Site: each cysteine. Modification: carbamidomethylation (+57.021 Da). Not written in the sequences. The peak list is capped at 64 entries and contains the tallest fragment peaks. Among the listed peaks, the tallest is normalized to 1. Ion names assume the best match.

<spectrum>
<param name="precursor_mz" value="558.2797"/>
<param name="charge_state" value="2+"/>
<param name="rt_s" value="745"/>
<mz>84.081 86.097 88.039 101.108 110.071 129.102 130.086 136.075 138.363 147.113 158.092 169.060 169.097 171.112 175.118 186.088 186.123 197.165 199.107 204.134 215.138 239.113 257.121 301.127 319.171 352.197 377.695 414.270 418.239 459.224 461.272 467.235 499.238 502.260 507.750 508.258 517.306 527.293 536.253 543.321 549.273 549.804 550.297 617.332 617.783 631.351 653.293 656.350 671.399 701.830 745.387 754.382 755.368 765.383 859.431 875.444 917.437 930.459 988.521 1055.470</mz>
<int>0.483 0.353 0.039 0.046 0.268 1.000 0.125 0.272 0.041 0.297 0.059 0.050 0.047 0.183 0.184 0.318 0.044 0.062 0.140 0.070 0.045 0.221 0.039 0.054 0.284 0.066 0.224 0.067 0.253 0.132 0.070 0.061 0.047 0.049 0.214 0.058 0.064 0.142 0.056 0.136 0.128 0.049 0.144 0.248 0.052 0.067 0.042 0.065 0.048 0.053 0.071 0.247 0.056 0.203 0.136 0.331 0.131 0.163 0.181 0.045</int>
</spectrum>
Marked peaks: y1 +R = 175.118, y3 +GS = 319.171, y4 +V = 418.239, y5 +V = 517.306, y6 +N = 631.351, y7 +N = 745.387, y8 +N = 859.431, y9 +A = 930.459, b2 +AN = 186.088, b3 +A = 257.121, b2-NH3 = 169.060, b3-H2O = 239.113, a2 = 158.092, parent-H2O(2+) = 549.273
Ranking:
* ANANNNVVGSR - confident, 99%
Monoisotopic mass: 1114.5479 Da
Intensity explained: 23%
Backbone bonds with an ion: 8 of 10
Measured neutral mass: 1114.545 Da
Stretches of unproven order: A1-N2, G9-S10

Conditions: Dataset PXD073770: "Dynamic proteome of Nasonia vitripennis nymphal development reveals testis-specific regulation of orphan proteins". The biological source of the sample is Nasonia vitripennis. Protein cleavage by trypsin. MS used: Q Exactive HF.